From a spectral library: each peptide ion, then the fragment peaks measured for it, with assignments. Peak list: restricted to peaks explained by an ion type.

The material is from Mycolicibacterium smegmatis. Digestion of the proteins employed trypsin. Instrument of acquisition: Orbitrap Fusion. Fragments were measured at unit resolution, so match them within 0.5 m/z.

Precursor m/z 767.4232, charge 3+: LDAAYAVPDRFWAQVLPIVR
136.05 ... 2634 "Y immonium"
175.14 ... 3521 "y1"
211.15 ... 1562 "b2-18"
229.16 ... 3481 "b2"
274.13 ... 1986 "y2"
300.17 ... 2820 "b3"
484.30 ... 1433 "y4"
597.48 ... 1494 "y5"
693.30 ... 6255 "y11^2"
799.19 ... 10000 "y13^2"
848.64 ... 3586 "y14^2"
883.96 ... 2253 "y15^2"
965.80 ... 6655 "y16^2"
1001.33 ... 1753 "y17^2"
1036.78 ... 1923 "y18^2"
ID confidence: secure